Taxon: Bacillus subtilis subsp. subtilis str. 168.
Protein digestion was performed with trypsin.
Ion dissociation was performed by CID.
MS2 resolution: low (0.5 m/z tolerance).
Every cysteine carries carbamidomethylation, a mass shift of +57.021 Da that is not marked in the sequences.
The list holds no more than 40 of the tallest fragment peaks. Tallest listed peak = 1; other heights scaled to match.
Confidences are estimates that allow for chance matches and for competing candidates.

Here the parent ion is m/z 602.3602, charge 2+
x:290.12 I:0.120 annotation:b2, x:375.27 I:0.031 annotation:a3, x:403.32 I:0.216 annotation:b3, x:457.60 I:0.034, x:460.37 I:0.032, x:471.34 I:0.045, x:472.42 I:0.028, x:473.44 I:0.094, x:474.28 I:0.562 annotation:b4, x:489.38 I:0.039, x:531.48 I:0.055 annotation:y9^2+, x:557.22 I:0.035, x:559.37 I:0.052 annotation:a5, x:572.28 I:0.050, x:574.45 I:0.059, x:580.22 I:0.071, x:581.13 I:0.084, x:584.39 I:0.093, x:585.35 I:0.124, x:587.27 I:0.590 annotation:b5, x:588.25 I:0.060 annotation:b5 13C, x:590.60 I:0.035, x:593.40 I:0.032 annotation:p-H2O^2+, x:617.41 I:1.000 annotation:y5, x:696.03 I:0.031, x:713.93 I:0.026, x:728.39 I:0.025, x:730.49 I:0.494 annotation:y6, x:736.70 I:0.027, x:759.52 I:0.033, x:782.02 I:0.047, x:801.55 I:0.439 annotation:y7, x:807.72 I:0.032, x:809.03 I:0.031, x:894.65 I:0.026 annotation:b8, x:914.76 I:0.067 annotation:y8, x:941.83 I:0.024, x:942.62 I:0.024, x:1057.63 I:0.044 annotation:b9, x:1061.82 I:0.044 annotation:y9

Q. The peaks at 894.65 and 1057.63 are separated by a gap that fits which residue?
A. The gap amounts to 162.98; the matching residue is tyrosine (Y) at residue mass 163.06.

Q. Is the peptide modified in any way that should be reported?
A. Yes. What should be reported: carbamylation on the N-terminus.

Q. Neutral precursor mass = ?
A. 1202.706 Da, found by subtracting 1.00728 from the m/z and multiplying the difference by 2.

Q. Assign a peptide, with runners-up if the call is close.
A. [Carbamyl]-VFIALPPLYK
Estimated probability: 90%